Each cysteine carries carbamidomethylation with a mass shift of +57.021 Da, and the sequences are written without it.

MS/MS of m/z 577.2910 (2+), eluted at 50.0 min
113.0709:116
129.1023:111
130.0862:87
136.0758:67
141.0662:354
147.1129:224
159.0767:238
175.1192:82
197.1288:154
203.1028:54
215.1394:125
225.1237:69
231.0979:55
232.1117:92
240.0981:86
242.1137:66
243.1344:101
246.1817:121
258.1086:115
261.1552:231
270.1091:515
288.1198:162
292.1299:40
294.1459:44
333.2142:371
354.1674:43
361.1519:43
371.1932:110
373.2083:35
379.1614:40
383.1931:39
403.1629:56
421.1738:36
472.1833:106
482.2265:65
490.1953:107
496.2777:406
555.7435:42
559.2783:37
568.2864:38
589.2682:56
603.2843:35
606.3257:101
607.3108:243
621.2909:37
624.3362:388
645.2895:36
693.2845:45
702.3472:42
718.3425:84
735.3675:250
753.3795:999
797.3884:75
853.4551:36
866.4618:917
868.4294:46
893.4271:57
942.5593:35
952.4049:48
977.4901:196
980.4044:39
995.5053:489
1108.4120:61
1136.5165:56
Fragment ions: 147.1129 = y1; 246.1817 = y2; 333.2142 = y3; 496.2777 = y4; 624.3362 = y5; 753.3795 = y6; 866.4618 = y7; 995.5053 = y8; 159.0767 = b2; 288.1198 = b3; 129.1023 = y1-H2O; 130.0862 = y1-NH3; 606.3257 = y5-H2O; 607.3108 = y5-NH3; 735.3675 = y6-H2O; 977.4901 = y8-H2O; 141.0662 = b2-H2O; 270.1091 = b3-H2O; 383.1931 = b4-H2O; 568.2864 = precursor-H2O^2; 203.1028 = internal TE-CO; 215.1394 = internal EL-CO; 225.1237 = internal EL-H2O; 231.0979 = internal TE; 240.0981 = internal EQ-H2O; 243.1344 = internal EL; 258.1086 = internal EQ; 292.1299 = internal QY; 361.1519 = internal QYS-H2O; 371.1932 = internal LEQ; 379.1614 = internal QYS; 403.1629 = internal EQY-H2O; 421.1738 = internal EQY; 136.0758 = Y immonium
Best hit: GTELEQYSVK
Probability correct: 0.99
Could also be: none in contention
Molecular formula: C50H80N12O19
Bond coverage: 8 of 9
Protein: C2HC/C3H-type domain-containing protein (g.35379, A0A1B6F175)
Residues: 266-275
Neutral mass: 1152.567 Da

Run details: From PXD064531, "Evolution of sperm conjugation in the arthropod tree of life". The sample: organism: Cuerna striata; material: spermatostyles (pooled from several males); extract: SDS-PAGE gel slice, in-gel tryptic digest; fraction: gel slice 2. Digestion enzyme: trypsin. Measurements were performed with Orbitrap Fusion Lumos as the instrument.